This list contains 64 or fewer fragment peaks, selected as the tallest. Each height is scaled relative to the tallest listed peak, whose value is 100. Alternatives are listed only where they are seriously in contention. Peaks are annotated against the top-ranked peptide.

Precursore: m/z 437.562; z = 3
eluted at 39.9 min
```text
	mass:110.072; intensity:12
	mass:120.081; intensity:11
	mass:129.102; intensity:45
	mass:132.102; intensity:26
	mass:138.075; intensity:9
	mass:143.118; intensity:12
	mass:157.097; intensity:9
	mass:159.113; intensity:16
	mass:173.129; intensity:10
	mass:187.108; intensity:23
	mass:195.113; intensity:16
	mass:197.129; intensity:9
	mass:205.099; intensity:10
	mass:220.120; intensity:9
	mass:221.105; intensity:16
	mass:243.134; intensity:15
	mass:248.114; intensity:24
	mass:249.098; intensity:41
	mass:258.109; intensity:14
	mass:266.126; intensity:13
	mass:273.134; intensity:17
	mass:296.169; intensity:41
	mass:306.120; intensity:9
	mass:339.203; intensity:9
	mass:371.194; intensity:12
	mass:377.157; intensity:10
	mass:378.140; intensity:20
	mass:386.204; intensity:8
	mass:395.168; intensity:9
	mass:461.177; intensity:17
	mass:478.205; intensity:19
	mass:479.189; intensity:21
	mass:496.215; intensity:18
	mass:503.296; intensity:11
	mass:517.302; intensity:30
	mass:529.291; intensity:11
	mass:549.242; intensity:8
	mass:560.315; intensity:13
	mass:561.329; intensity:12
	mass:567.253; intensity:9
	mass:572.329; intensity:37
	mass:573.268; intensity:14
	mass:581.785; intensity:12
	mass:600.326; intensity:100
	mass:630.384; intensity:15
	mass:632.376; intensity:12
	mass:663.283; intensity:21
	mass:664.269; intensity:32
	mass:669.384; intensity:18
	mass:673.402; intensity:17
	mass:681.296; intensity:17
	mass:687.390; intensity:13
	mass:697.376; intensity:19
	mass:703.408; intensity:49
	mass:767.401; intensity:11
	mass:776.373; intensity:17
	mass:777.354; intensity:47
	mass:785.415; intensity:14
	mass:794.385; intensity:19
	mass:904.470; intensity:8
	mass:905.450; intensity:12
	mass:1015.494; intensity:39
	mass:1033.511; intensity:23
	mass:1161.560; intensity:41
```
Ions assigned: b7-NH3 777.354; b2-NH3 249.098; b10-H2O 1161.560; b6-NH3 664.269; y4 517.302; y1 132.102; b2-H2O 248.114; b9-NH3 1033.511; b6-H2O 663.283; b4-NH3 479.189; b3-NH3 378.140; b4-H2O 478.205; b7 794.385; b4 496.215; b7-H2O 776.373; b6 681.296; y2-H2O 243.134; y5 630.384; int QE 258.109; b2 266.126; immonium H 110.072; b10-NH3²⁺ 581.785; y3-H2O 371.194; b8-NH3 905.450; b3-H2O 377.157; b3 395.168; b5 567.253; b8-H2O 904.470; int KQE 386.204; b5-H2O 549.242
Possible peptides:
  QHETANLKQEL [secure, 99%]
PTMs: none
Monoisotopic mass: 1309.6626 Da
Bonds covered: 7 of 10
Protein match: Transmembrane and coiled-coil domain protein 3 (TMCC3, Q9ULS5)

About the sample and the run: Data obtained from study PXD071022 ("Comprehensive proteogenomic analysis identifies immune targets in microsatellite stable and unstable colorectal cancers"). Organism: Homo sapiens. Sample conditions: material: primary tumor tissue (colon); clinical group: colorectal adenocarcinoma; extract: HLA class I peptides (W6/32 immunoprecipitation). Take into account that no protease digestion was applied to these peptides. The data come from Orbitrap Ascend.